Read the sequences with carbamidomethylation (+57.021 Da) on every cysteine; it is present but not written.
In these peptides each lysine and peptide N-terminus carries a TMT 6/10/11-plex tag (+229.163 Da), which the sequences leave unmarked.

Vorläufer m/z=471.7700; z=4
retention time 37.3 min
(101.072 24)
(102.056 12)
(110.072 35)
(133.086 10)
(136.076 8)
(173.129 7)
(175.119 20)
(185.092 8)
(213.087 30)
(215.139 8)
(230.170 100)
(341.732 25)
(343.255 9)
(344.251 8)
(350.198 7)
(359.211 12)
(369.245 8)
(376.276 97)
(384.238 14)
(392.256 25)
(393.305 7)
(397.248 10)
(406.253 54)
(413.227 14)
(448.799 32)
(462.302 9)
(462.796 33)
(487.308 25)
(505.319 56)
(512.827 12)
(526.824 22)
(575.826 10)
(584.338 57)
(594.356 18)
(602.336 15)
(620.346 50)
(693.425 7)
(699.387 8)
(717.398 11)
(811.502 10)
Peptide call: RPQVTLQDPDEK (99%)
Chemical formula: C76[13C]8H140N20[15N]2O26; Theoretical neutral mass: 1883.0518 Da; Explained intensity: 72%
Peaks accounted for:
mz,ion
230.170,intact tag
376.276,y1
584.338,b8^2+
505.319,y2
406.253,b5^2+
620.346,y3
462.796,b6^2+
213.087,int. DP
487.308,y2-H2O
101.072,imm(Q)
526.824,b7^2+
594.356,b3-NH3
602.336,y3-H2O
102.056,imm(E)
717.398,y4
575.826,b8-NH3^2+
811.502,b5
397.248,b5-H2O^2+
215.139,int. TL
185.092,int. DP-CO
699.387,y4-H2O
350.198,y4-H2O^2+
693.425,b4-NH3

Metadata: Sample source (organism): Mus musculus. Experimental condition: material: skeletal muscle. Proteins were cut into peptides with trypsin. Which instrument? Q Exactive HF.